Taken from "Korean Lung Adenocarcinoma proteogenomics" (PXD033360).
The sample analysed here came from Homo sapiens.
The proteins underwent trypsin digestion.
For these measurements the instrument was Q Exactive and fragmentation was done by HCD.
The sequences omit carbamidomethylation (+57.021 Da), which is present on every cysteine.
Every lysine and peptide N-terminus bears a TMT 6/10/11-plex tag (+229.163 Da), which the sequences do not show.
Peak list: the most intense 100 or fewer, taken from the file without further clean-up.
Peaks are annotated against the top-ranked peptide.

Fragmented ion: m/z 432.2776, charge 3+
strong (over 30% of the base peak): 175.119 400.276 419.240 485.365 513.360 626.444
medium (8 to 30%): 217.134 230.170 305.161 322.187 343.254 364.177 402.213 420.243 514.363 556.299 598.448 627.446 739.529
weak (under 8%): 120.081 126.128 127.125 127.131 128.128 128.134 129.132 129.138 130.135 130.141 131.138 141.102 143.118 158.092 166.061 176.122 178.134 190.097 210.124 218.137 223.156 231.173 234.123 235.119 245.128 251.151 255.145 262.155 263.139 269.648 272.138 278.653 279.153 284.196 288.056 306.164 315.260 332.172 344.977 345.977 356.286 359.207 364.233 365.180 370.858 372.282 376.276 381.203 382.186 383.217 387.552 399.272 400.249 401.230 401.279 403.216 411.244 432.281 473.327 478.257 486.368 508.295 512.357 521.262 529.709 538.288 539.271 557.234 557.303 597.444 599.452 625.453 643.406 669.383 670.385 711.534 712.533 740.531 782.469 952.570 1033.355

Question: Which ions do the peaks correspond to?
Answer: y1 at 175.12, y2 at 322.19, y3 at 419.24, y3^2 at 210.12, y4 at 556.30, y4^2 at 278.65, y5 at 669.38, y6 at 782.47, y8 at 952.57, b1 at 343.25, b2 at 400.28, b3 at 513.36, b4 at 626.44, b5 at 739.53, y1-17 at 158.09, y2-17 at 305.16, y3-18 at 401.23, y3-17 at 402.21, y4-18 at 538.29, y4-17 at 539.27, a1 at 315.26, a2 at 372.28, a3 at 485.37, a4 at 598.45, a5 at 711.53, precursor^3 at 432.28, internal PF-28 at 217.13, internal LH-28 at 223.16, internal HP at 235.12, internal PF at 245.13, internal LH at 251.15, internal GLL at 284.20, internal LLH at 364.23, internal HPF at 382.19, F immonium at 120.08, whole tag at 230.17, reporter ion at 126.13, reporter ion at 127.13, reporter ion at 127.13, reporter ion at 128.13, reporter ion at 128.13, reporter ion at 129.13, reporter ion at 129.14, reporter ion at 130.14, reporter ion at 130.14, reporter ion at 131.14, y1 M+1 at 176.12, internal PF-28 M+1 at 218.14, whole tag M+1 at 231.17, y4^2 M+1 at 279.15, y2-17 M+1 at 306.16, b2 M+1 at 401.28, y3-17 M+1 at 403.22, y3 M+1 at 420.24, a3 M+1 at 486.37, b3 M+1 at 514.36, y4 M+1 at 557.30, a4 M+1 at 599.45, b4 M+1 at 627.45, y5 M+1 at 670.39, a5 M+1 at 712.53, b5 M+1 at 740.53

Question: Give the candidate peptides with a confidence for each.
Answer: LGLLLHPFR
Certainty: secure, 99%

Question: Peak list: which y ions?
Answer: y1, y2, y3, y4, y5, y6 and y8.

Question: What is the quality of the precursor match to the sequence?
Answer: Error in ppm: -1.1 (calculated m/z 432.2781).

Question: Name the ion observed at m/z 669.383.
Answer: Identity of m/z 669.383: y5 - the last 5 residues (LHPFR), charge 1+.

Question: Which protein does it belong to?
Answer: Protein transport protein Sec24B (SEC24B, O95487), residues 581 to 589.